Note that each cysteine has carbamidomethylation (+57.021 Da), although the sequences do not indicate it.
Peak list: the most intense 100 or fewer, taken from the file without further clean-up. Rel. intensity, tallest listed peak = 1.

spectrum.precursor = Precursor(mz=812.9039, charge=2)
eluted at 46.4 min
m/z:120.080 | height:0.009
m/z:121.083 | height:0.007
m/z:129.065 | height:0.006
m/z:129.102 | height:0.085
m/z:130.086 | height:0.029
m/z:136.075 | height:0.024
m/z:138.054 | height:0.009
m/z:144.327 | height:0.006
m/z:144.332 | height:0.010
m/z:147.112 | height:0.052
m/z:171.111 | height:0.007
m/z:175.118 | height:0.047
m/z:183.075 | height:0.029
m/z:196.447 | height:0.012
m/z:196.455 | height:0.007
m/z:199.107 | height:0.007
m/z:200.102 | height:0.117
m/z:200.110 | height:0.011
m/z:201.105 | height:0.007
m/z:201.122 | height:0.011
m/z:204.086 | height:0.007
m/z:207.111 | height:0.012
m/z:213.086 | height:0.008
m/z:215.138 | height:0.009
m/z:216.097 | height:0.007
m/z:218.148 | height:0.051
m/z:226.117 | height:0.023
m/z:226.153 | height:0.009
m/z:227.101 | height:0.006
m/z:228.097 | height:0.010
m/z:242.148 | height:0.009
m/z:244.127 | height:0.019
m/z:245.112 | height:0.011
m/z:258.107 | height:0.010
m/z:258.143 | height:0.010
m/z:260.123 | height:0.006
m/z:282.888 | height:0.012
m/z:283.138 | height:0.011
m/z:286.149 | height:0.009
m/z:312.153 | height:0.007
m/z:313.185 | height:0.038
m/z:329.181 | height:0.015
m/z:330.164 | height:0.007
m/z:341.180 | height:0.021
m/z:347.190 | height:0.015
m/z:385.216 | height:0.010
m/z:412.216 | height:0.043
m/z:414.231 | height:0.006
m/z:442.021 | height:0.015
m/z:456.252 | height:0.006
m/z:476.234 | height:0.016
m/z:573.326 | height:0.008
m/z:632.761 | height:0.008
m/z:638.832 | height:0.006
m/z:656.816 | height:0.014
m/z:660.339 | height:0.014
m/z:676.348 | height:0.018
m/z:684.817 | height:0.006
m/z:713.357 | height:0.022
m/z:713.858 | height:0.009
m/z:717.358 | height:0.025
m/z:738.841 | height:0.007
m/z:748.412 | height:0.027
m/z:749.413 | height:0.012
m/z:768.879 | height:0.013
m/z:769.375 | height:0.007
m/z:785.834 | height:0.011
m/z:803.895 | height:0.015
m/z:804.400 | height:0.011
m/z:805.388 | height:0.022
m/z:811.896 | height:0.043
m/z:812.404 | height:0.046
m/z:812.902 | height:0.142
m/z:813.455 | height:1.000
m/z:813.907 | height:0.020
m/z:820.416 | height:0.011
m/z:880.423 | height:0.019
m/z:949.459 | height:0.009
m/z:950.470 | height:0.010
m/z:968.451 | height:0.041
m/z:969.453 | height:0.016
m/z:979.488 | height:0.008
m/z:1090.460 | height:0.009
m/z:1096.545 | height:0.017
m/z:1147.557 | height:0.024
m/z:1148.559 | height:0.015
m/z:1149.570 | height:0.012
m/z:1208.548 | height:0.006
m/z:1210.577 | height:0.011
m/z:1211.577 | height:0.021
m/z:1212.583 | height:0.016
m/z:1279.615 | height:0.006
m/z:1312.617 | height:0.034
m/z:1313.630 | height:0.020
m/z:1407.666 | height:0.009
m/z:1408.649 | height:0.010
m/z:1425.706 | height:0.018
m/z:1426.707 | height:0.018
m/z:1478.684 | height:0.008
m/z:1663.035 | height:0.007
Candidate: AQLTDKYESIEEAK
How sure: 99%
Elemental formula: C70H113N17O27
Matched intensity: 37%
Cleavages seen: 11 of 13
Protein: Rho-associated protein kinase (ROCK1, A0A671XTD3)
Position in protein: 701-714
Taxon: Sparus aurata
Measured neutral mass: 1623.793 Da
Residues the ladder does not order: A1-Q2, S9-I10
Explained peaks:
precursor++ 812.902
b_2 200.102
y_1-H2O 129.102
y_1 147.112
y_2 218.148
y_8 968.451
b_3 313.185
y_11 1312.617
y_1-NH3 130.086
b_2-NH3 183.075
imm(Y) 136.075
y_12++ 713.357
y_7 805.388
y_10 1211.577
y_11 iso1 1313.630
internal DK 244.127
y_6 676.348
y_12 iso1 1426.707
y_12 1425.706
y_9 1096.545
y_8 iso1 969.453
y_10 iso1 1212.583
y_4 476.234
y_3-H2O 329.181
precursor-H2O++ 803.895
y_3 347.190
y_11++ 656.816
precursor-H2O++ iso1 804.400
b_7 820.416
y_2-NH3 201.122
b_8 iso1 950.470
b_12 1407.666
b_8 949.459
internal QL 242.148
y_12++ iso1 713.858
internal LT 215.138
b_13 1478.684
y_3-NH3 330.164
b_2 iso1 201.105
b_4 414.231

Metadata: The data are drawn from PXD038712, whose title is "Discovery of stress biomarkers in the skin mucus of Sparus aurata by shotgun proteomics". The sample originates from Sparus aurata. Recorded for this sample: material: skin mucus; treatment: hypoxia. Proteolysis was carried out with trypsin. The instrument was Q Exactive.